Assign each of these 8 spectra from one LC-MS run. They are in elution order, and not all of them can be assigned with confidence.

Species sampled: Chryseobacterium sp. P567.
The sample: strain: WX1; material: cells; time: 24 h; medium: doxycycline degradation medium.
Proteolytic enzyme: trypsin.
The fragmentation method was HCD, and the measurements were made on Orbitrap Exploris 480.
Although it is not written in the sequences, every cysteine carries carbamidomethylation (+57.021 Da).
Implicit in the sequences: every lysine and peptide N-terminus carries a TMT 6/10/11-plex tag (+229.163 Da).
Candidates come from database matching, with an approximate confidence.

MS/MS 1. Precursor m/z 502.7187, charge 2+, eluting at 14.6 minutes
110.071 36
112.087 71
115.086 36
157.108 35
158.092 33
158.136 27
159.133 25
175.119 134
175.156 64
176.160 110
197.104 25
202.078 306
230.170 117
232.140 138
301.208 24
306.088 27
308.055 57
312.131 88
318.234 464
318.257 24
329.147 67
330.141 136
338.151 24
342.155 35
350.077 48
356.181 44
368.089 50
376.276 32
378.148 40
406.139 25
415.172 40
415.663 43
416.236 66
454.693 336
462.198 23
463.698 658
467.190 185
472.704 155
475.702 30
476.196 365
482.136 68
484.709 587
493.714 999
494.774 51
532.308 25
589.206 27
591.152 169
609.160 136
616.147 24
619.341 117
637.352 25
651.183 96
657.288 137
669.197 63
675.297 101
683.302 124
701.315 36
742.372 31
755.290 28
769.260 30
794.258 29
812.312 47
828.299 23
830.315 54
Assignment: none found

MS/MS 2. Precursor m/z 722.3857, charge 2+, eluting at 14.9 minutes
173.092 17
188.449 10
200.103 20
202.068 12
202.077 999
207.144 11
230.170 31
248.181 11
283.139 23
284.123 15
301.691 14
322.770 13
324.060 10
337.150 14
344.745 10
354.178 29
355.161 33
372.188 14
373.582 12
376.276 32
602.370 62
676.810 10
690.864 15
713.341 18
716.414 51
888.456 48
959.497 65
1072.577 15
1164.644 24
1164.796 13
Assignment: not identified

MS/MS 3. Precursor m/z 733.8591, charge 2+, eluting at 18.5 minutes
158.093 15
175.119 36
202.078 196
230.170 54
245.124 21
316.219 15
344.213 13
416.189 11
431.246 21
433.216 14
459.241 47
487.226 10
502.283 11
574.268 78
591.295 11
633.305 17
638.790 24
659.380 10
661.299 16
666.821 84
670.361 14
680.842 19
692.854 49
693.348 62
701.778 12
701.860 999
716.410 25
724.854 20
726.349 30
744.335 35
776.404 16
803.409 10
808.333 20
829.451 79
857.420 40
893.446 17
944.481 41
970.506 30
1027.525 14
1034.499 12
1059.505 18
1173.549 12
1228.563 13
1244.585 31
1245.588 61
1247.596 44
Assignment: NDDSM[Oxidation]LLGNSR
Probability: 90%
Calculated monoisotopic mass: 1465.7034 Da
Bonds covered: 7 of 10
Residues whose order the peaks leave open: G8-S10
Peak assignments:
- 701.860: precursor-CH4SO^2
- 829.451: y(8)-CH4SO
- 574.268: b(3)
- 230.170: intact tag
- 459.241: b(2)
- 944.481: y(9)-CH4SO
- 857.420: b(6)-CH4SO
- 175.119: y(1)
- 744.335: b(5)-CH4SO
- 970.506: b(7)-CH4SO
- 431.246: a(2)
- 245.124: y(2)-NH3
- 808.333: b(5)
- 724.854: precursor-H2O^2
- 1059.505: y(10)-CH4SO
- 893.446: y(8)
- 633.305: a(4)
- 661.299: b(4)
- 158.093: y(1)-NH3
- 316.219: a(1)
- 1027.525: b(8)-CH4SO
- 433.216: y(4)
- 344.213: b(1)
- 1034.499: b(7)
- 416.189: y(4)-NH3
- 659.380: y(6)

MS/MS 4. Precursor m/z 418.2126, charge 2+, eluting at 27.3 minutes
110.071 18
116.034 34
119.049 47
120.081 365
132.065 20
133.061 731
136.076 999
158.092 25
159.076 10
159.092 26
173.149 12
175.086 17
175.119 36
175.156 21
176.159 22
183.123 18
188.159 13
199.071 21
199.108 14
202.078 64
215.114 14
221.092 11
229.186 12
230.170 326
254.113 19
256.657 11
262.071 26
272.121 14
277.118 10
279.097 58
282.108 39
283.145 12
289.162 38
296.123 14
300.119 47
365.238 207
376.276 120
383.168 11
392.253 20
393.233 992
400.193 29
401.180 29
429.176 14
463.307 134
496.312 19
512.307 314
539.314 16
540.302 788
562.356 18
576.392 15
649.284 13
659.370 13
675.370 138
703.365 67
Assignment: none found

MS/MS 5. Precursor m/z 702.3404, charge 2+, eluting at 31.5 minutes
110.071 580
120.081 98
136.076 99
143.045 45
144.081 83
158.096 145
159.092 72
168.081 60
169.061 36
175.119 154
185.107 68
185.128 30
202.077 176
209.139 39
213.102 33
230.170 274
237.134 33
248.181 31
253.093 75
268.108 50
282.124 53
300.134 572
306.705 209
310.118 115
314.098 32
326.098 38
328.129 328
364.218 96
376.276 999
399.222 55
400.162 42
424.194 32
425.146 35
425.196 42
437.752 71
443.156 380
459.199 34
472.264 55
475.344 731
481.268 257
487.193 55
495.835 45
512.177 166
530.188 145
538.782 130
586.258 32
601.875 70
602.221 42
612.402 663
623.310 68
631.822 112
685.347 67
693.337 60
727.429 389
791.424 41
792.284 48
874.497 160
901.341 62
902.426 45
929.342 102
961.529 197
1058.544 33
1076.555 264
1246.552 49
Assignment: no confident match

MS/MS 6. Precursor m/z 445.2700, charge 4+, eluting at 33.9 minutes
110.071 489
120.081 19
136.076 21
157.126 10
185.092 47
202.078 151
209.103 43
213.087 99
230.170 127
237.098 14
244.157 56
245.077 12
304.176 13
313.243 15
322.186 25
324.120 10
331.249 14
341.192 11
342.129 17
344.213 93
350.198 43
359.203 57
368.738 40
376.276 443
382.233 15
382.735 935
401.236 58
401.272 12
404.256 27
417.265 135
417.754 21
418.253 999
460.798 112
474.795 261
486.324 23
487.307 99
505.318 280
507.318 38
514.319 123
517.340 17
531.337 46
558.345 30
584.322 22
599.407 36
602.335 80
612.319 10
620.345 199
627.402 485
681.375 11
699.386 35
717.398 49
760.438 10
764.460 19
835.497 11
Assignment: GGGLIHAIIPDEK
Probability: 99%
Calculated monoisotopic mass: 1777.0504 Da
Bonds covered: 11 of 12
Residues whose order the peaks leave open: G1-G2
Peak assignments:
- 418.253: b(7)^2
- 382.735: b(6)^2
- 110.071: immonium H
- 627.402: b(5)
- 376.276: y(1)
- 505.318: y(2)
- 474.795: b(8)^2
- 620.345: y(3)
- 230.170: intact tag
- 514.319: b(4)
- 213.087: PD internal
- 487.307: y(2)-H2O
- 344.213: b(2)
- 602.335: y(3)-H2O
- 401.236: b(3)
- 359.203: y(4)^2
- 244.157: y(2)-H2O^2
- 717.398: y(4)
- 185.092: PD-CO internal
- 531.337: b(9)^2
- 209.103: HA internal
- 350.198: y(4)-H2O^2
- 599.407: a(5)
- 699.386: y(4)-H2O
- 322.186: IHA internal
- 486.324: a(4)
- 764.460: b(6)
- 342.129: PDE internal
- 245.077: DE internal
- 835.497: b(7)
- 324.120: PDE-H2O internal

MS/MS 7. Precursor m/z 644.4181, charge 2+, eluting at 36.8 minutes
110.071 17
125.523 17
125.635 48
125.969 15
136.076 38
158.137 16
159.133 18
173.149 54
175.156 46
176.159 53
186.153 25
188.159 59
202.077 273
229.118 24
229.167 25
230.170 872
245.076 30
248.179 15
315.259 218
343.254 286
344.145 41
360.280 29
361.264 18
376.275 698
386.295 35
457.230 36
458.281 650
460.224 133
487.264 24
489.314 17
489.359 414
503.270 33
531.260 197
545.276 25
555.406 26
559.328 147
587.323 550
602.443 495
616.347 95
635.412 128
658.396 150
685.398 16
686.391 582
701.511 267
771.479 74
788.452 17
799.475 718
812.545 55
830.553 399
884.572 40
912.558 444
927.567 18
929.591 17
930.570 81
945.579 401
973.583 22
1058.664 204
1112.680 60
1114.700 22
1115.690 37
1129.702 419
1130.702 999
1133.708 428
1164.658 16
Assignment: LDEVLIK
Probability: 75%
Close rivals: IDEVLLK 15%
Leucine and isoleucine cannot be told apart here.
Peak assignments, taking the likeliest candidate:
- 230.170: intact tag
- 799.475: b(5)
- 376.275: y(1)
- 458.281: b(2)
- 686.391: b(4)
- 587.323: b(3)
- 602.443: y(3)
- 912.558: b(6)
- 489.359: y(2)
- 945.579: y(6)
- 830.553: y(5)
- 343.254: b(1)
- 701.511: y(4)
- 315.259: a(1)
- 658.396: a(4)
- 559.328: a(3)
- 635.412: precursor-H2O^2
- 771.479: a(5)
- 812.545: y(5)-H2O
- 344.145: DEV internal
- 457.230: DEVL internal
- 245.076: DE internal
- 229.118: EV internal
- 927.567: y(6)-H2O

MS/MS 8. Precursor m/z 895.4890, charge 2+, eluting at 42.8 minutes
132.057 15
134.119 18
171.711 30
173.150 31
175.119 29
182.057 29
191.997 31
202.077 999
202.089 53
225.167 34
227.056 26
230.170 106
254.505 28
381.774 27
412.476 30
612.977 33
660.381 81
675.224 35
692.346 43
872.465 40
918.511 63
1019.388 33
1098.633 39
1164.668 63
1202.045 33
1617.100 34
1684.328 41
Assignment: none found